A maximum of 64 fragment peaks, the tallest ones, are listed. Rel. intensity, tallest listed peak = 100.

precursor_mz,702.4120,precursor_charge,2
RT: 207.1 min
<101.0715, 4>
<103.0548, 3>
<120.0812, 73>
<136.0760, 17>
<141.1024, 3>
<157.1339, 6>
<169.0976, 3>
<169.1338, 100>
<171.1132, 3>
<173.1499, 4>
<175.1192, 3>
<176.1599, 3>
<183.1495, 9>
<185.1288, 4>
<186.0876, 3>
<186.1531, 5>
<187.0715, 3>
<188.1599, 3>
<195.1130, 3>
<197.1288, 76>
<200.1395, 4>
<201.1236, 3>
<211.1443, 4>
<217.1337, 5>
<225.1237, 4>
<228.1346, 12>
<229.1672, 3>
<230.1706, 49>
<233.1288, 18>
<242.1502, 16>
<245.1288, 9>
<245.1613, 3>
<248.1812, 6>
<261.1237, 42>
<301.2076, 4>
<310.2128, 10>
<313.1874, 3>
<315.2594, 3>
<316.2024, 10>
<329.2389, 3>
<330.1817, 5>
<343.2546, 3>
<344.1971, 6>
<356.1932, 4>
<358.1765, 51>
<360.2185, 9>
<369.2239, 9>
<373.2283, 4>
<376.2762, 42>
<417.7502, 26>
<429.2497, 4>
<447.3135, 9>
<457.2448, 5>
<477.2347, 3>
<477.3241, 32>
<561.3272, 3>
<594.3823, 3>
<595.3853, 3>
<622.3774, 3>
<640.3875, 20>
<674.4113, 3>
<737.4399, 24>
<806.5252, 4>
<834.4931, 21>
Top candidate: [Acetyl]-AFPVLPPYTK[TMT6plex], secure
PTMs: acetylation on the N-terminus and a TMT 6/10/11-plex tag on K10
Elemental formula: C67[13C]4H107N12[15N]O16
Monoisotopic mass: 1402.8063 Da
Error: +2.2 ppm
Explained intensity: 79%
Cleavages seen: 8 of 9
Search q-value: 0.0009
Precursor neutral mass: 1402.809 Da
Order not fixed by the main ion series: A1-F2
Labelled peaks:
<101.0715, 4> ?
<103.0548, 3> ?
<120.0812, 73> imm. F
<136.0760, 17> imm. Y
<141.1024, 3> ?
<157.1339, 6> ?
<169.0976, 3> ?
<169.1338, 100> internal PV-CO
<171.1132, 3> ?
<173.1499, 4> ?
<175.1192, 3> ?
<176.1599, 3> ?
<183.1495, 9> internal LP-CO
<185.1288, 4> ?
<186.0876, 3> ?
<186.1531, 5> ?
<187.0715, 3> ?
<188.1599, 3> ?
<195.1130, 3> internal PP
<197.1288, 76> internal PV
<200.1395, 4> ?
<201.1236, 3> ?
<211.1443, 4> internal LP
<217.1337, 5> internal FP-CO
<225.1237, 4> ?
<228.1346, 12> ?
<229.1672, 3> ?
<230.1706, 49> tag ion
<233.1288, 18> a_2
<242.1502, 16> ?
<245.1288, 9> internal FP
<245.1613, 3> ?
<248.1812, 6> ?
<261.1237, 42> b_2
<301.2076, 4> ?
<310.2128, 10> internal PVL
<313.1874, 3> ?
<315.2594, 3> ?
<316.2024, 10> ?
<329.2389, 3> ?
<330.1817, 5> a_3
<343.2546, 3> ?
<344.1971, 6> internal FPV
<356.1932, 4> ?
<358.1765, 51> b_3
<360.2185, 9> ?
<369.2239, 9> ?
<373.2283, 4> ?
<376.2762, 42> y_1
<417.7502, 26> y_5++
<429.2497, 4> a_4
<447.3135, 9> ?
<457.2448, 5> b_4
<477.2347, 3> ?
<477.3241, 32> y_2
<561.3272, 3> ?
<594.3823, 3> ?
<595.3853, 3> ?
<622.3774, 3> y_3-H2O
<640.3875, 20> y_3
<674.4113, 3> ?
<737.4399, 24> y_4
<806.5252, 4> ?
<834.4931, 21> y_5

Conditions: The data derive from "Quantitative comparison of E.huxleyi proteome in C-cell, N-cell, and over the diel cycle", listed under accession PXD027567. Species: Emiliania huxleyi. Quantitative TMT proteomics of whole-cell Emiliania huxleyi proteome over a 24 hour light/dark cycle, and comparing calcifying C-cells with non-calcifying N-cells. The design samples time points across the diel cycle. Protein cleavage by trypsin. Instrument: Q Exactive HF, HCD.